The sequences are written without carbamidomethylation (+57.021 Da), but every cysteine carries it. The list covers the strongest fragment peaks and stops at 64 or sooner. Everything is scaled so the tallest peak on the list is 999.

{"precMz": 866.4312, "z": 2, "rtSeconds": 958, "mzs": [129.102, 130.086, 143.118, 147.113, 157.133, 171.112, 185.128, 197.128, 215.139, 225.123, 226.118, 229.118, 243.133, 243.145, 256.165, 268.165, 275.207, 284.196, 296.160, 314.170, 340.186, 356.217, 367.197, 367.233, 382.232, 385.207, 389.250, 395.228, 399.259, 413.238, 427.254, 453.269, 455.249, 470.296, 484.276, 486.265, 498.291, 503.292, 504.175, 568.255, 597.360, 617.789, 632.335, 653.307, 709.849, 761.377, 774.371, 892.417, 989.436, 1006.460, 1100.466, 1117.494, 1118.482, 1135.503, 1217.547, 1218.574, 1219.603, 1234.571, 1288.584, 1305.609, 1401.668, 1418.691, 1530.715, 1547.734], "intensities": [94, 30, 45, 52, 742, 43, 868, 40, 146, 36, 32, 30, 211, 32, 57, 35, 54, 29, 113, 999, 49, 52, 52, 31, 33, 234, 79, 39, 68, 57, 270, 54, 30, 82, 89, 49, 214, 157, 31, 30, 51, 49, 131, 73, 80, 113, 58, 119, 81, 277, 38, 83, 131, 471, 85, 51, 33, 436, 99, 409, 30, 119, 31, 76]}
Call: AIELAVENMEENNKK
Probability correct: 0.99
Modified residues: none
Precursor mass error: -1.8 ppm
Bond coverage: 13 of 14
Protein: Cysteine desulfurase IscS (iscS, A3DDC6)
Protein's organism: Acetivibrio thermocellus
Measured neutral mass: 1730.848 Da
Order not shown by the fragments: A1-I2
Identified fragments:
ion	m/z
y1-H2O	129.102
y1-NH3	130.086
int(AV-CO)	143.118
y1	147.113
a2	157.133
int(AV)	171.112
b2	185.128
int(IE-CO)	215.139
int(IE-H2O)	225.123
int(VE)	229.118
int(IE)	243.133
int(NK)	243.145
y2	275.207
int(LAV)	284.196
b3-H2O	296.160
b3	314.170
int(IEL)	356.217
y3	389.250
a4	399.259
int(ELAV)	413.238
b4	427.254
a5	470.296
y4-NH3	486.265
b5	498.291
y4	503.292
int(ENME)	504.175
y9++	568.255
b6	597.360
y10++	617.789
y5	632.335
y11++	653.307
y12++	709.849
y6	761.377
y13++	774.371
y7	892.417
y8-NH3	989.436
y8	1006.460
y9-H2O	1117.494
y9-NH3	1118.482
y9	1135.503
y10-NH3	1217.547
y10	1234.571
y11-NH3	1288.584
y11	1305.609
y12-NH3	1401.668
y12	1418.691
y13-NH3	1530.715
y13	1547.734

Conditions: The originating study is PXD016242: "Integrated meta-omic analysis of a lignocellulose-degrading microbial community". Experimental condition: organism: SEM1b microbial consortium (Ruminiclostridium thermocellum, Coprothermobacter proteolyticus, Methanothermobacter thermautotrophicus and others); material: cells from culture; medium: spruce cellulose medium; time: 18 h. Digested with trypsin. MS instrument: Q Exactive | fragmentation: HCD.